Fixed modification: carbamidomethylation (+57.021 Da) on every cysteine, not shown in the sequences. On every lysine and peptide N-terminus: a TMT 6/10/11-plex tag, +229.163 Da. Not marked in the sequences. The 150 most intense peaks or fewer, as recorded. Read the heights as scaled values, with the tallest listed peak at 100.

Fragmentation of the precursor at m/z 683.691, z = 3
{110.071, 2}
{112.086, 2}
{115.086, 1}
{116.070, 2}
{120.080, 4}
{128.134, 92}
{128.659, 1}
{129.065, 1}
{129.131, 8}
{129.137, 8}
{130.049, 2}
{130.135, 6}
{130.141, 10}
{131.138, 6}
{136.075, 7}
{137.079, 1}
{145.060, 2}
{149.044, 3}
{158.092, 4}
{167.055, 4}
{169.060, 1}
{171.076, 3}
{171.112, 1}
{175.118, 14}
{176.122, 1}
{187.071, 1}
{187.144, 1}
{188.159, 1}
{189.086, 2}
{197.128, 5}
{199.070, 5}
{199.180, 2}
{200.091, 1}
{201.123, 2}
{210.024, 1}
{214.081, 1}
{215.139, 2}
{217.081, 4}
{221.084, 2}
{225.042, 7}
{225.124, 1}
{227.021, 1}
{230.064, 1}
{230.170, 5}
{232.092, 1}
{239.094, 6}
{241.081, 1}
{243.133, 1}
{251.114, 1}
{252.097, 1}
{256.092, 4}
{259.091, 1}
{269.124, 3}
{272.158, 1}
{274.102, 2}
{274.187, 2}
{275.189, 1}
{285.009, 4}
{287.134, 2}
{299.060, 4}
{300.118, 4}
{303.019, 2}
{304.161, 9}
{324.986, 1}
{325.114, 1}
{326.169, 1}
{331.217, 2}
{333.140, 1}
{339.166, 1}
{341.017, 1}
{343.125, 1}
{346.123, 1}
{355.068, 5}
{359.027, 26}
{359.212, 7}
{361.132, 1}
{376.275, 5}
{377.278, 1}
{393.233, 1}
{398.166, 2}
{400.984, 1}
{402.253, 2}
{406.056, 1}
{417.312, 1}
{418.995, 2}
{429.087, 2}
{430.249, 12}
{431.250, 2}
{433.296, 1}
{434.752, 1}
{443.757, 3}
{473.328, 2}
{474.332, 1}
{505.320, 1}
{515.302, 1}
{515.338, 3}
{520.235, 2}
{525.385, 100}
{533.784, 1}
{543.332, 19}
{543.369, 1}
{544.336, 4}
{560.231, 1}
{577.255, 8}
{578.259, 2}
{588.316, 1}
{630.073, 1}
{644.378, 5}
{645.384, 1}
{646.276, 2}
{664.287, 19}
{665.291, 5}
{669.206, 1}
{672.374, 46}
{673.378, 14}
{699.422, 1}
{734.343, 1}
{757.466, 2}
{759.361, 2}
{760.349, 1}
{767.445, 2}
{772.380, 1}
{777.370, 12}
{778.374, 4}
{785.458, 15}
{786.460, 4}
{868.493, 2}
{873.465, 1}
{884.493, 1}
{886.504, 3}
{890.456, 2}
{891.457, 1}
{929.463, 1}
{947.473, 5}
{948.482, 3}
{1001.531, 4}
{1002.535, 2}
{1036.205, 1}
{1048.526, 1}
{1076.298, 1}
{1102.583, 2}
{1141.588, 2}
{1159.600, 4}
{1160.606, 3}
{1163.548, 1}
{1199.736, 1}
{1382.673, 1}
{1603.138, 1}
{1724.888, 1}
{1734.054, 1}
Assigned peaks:
175.118 → y(1) +R
304.161 → y(2) +E
520.235 → y(4) +SE
577.255 → y(5) +G
664.287 → y(6) +S
777.370 → y(7) +L
890.456 → y(8) +L
947.473 → y(9) +G
1048.526 → y(10) +T
1163.548 → y(11) +D
359.212 → b(1) +E
430.249 → b(2) +A
543.332 → b(3) +L
672.374 → b(4) +E
785.458 → b(5) +L
886.504 → b(6) +T
1001.531 → b(7) +D
1102.583 → b(8) +T
1159.600 → b(9) +G
158.092 → y(1)-NH3
287.134 → y(2)-NH3
560.231 → y(5)-NH3
646.276 → y(6)-H2O
759.361 → y(7)-H2O
760.349 → y(7)-NH3
929.463 → y(9)-H2O
767.445 → b(5)-H2O
868.493 → b(6)-H2O
1141.588 → b(9)-H2O
331.217 → a(1)
402.253 → a(2)
515.338 → a(3)
644.378 → a(4)
757.466 → a(5)
145.060 → int(SG)
171.112 → int(GL)
187.144 → int(LT-CO)
189.086 → int(TD-CO)
197.128 → int(LT-H2O)
199.070 → int(TD-H2O)
201.123 → int(LS)
214.081 → int(SGS-H2O)
215.139 → int(LT)
217.081 → int(TD)
225.124 → int(LE-H2O)
232.092 → int(SGS)
241.081 → int(EE-H2O)
243.133 → int(LE)
256.092 → int(DTG-H2O)
259.091 → int(EE)
272.158 → int(TGL)
274.102 → int(DTG)
346.123 → int(SEE)
361.132 → int(SGSE)
112.086 → imm R-NH3
230.170 → whole tag
128.134 → tag reporter
129.131 → tag reporter
129.137 → tag reporter
130.135 → tag reporter
130.141 → tag reporter
131.138 → tag reporter
176.122 → y(1) M+1
431.250 → b(2) M+1
544.336 → b(3) M+1
578.259 → y(5) M+1
645.384 → a(4) M+1
665.291 → y(6) M+1
673.378 → b(4) M+1
778.374 → y(7) M+1
786.460 → b(5) M+1
891.457 → y(8) M+1
948.482 → y(9) M+1
1002.535 → b(7) M+1
1160.606 → b(9) M+1
Interpretation: EALELTDTGLLSGSEER
Match confidence: firm, 99%
Modified residues: only the fixed ones
Calculated mass: 2048.0476 Da
Backbone bonds with an ion: 15 of 16
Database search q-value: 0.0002
From protein: Cytoplasmic dynein 1 heavy chain 1 (DYNC1H1, Q14204)
Organism: Homo sapiens

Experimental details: Species sampled: Homo sapiens. The sample: strain: KKU-213; material: biliary tract cancer cells; extract: whole proteome. Protease used: trypsin. Instrument | Q Exactive.